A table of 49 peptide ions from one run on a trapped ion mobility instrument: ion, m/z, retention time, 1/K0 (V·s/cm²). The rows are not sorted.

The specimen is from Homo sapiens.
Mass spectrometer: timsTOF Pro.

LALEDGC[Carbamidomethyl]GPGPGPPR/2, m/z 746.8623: 43.4 min, 1/K0 0.987
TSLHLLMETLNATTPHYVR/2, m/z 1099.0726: 72.1 min, 1/K0 1.339
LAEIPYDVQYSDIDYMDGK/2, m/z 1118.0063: 77.9 min, 1/K0 1.239
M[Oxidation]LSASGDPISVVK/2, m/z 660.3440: 48.4 min, 1/K0 0.951
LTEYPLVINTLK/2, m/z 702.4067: 71.2 min, 1/K0 1.001
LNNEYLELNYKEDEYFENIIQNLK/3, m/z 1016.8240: 100.1 min, 1/K0 1.064
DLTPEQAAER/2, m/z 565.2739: 30.1 min, 1/K0 0.872
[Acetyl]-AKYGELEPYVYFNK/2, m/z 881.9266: 69.7 min, 1/K0 1.109
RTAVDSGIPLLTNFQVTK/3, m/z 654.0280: 74.8 min, 1/K0 0.832
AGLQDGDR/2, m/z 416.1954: 6.2 min, 1/K0 0.760
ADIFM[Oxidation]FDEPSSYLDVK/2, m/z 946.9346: 86.3 min, 1/K0 1.146
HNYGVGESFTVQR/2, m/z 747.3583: 37.3 min, 1/K0 1.001
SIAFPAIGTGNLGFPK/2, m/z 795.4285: 84.3 min, 1/K0 1.054
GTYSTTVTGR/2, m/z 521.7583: 21.8 min, 1/K0 0.859
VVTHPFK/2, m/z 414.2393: 15.2 min, 1/K0 0.779
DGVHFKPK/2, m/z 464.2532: 9.8 min, 1/K0 0.810
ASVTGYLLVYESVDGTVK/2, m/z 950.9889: 82.4 min, 1/K0 1.146
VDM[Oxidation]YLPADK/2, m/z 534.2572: 33.1 min, 1/K0 0.857
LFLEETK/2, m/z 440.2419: 41.0 min, 1/K0 0.815
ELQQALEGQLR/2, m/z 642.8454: 48.5 min, 1/K0 0.942
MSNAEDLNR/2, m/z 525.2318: 20.2 min, 1/K0 0.830
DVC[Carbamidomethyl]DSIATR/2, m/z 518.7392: 30.8 min, 1/K0 0.850
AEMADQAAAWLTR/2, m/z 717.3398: 63.6 min, 1/K0 0.986
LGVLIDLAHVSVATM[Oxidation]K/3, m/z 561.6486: 73.8 min, 1/K0 0.842
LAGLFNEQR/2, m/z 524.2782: 44.5 min, 1/K0 0.862
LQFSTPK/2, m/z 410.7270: 34.0 min, 1/K0 0.773
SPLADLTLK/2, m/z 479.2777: 55.2 min, 1/K0 0.830
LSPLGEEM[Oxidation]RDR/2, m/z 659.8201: 26.1 min, 1/K0 0.962
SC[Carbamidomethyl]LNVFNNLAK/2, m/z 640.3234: 58.6 min, 1/K0 0.978
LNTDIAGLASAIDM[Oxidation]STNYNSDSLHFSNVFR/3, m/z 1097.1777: 94.1 min, 1/K0 1.093
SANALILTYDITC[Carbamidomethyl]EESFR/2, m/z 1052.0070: 84.8 min, 1/K0 1.194
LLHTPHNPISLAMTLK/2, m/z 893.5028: 59.5 min, 1/K0 1.144
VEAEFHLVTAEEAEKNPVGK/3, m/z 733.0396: 49.8 min, 1/K0 0.972
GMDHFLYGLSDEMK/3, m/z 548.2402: 68.2 min, 1/K0 0.808
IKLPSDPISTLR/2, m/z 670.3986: 58.0 min, 1/K0 0.974
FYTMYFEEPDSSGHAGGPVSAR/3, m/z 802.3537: 60.2 min, 1/K0 0.946
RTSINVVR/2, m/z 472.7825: 17.6 min, 1/K0 0.837
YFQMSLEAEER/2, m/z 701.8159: 54.2 min, 1/K0 1.007
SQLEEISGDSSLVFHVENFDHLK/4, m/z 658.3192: 76.7 min, 1/K0 0.918
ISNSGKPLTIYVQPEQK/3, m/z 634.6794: 43.0 min, 1/K0 0.838
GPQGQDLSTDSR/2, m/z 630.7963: 20.0 min, 1/K0 0.917
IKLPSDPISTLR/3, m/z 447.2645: 58.0 min, 1/K0 0.805
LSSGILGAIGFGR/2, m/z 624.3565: 79.0 min, 1/K0 0.927
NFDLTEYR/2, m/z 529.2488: 49.4 min, 1/K0 0.872
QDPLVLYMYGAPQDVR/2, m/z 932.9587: 78.5 min, 1/K0 1.138
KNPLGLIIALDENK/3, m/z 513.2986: 73.3 min, 1/K0 0.837
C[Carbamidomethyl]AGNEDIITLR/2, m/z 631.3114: 47.4 min, 1/K0 0.928
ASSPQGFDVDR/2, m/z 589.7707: 32.3 min, 1/K0 0.883
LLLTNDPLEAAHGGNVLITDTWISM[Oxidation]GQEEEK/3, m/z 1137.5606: 89.5 min, 1/K0 1.096